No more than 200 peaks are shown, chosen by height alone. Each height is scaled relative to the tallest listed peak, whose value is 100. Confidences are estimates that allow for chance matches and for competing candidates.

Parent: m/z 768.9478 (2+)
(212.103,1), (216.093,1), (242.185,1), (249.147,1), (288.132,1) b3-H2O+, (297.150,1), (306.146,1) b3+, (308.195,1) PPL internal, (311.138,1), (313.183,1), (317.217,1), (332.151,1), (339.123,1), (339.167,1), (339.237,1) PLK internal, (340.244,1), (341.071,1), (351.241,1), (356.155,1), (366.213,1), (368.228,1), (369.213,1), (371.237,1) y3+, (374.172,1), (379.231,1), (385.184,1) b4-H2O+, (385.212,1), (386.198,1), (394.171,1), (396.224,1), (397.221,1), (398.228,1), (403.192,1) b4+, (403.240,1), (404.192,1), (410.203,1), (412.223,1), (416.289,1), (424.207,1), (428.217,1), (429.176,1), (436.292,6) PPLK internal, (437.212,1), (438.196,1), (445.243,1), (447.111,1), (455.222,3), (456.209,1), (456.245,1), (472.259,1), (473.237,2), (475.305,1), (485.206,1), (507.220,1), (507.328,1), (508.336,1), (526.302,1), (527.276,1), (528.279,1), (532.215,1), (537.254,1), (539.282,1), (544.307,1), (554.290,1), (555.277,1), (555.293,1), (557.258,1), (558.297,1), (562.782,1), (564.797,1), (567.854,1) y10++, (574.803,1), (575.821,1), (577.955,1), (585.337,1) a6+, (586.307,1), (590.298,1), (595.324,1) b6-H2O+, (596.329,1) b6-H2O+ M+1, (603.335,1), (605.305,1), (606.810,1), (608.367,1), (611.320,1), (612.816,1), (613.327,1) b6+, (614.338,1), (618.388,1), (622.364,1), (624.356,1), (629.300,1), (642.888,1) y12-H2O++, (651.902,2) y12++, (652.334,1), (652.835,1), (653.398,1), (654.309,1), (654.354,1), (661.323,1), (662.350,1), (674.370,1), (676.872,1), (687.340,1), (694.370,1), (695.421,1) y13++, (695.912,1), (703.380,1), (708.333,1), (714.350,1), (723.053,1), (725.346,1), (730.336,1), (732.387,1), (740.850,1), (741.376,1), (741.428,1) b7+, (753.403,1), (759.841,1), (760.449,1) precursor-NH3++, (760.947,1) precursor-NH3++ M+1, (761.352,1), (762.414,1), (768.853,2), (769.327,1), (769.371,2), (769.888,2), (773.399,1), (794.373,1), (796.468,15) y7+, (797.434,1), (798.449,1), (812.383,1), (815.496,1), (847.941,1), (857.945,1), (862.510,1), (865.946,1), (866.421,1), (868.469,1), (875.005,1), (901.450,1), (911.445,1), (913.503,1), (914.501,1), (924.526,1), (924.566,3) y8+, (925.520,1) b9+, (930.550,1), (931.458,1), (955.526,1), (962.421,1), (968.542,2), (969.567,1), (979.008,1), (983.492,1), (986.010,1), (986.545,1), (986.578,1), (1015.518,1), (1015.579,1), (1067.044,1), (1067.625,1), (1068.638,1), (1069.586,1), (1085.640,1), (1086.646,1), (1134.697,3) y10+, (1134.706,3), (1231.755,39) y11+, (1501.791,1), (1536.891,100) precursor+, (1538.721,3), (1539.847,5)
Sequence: FSAPPLKPSQIPVR
Confidence: 90%
Modified residues: none
Chemical formula: C72H117N19O18
Precursor mass error: -0.9 ppm
Explained intensity: 64%
Taxon: Caulobacter vibrioides
Neutral mass: 1535.881 Da

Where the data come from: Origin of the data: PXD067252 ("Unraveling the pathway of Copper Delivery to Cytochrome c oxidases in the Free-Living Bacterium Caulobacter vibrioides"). Source organism: Caulobacter vibrioides NA1000. Conditions of this sample: strain: NA1000; material: whole cells. Enzymatic digestion was performed using trypsin. MS instrument: timsTOF Pro.